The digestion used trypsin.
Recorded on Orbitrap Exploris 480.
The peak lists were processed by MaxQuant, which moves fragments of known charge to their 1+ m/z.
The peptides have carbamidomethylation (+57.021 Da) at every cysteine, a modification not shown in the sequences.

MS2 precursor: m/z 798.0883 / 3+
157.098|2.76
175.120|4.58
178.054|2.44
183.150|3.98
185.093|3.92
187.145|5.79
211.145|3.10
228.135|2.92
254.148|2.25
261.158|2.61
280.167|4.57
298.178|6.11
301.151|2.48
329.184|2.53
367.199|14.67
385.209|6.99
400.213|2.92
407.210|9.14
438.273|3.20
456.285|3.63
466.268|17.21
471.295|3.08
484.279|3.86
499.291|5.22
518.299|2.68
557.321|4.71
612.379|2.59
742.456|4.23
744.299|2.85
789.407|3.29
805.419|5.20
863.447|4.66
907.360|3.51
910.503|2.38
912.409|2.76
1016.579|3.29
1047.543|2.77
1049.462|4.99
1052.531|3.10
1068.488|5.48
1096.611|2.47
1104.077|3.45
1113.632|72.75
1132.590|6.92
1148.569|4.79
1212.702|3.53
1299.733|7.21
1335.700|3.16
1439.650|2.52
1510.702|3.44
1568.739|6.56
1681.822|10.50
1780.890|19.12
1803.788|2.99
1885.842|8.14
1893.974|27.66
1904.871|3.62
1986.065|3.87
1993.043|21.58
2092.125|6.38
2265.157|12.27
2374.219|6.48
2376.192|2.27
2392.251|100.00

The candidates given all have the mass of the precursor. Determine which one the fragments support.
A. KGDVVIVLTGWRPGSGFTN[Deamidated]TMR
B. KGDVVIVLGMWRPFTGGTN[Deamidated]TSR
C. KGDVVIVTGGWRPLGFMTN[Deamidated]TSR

It is A, KGDVVIVLTGWRPGSGFTN[Deamidated]TMR.

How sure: 90%
Peaks accounted for: 2392.251 p, 1893.974 y17, 1993.043 y18, 1780.890 y16, 1681.822 y15, 407.210 y3, 1132.590 y21++, 1568.739 y14, 2092.125 y19, 298.178 b6-NH3++, 1068.488 y10, 499.291 b5, 175.120 y1, 1986.065 b19, 1104.077 y20++, 471.295 a5, 400.213 int GWR, 612.379 b6, 301.151 b3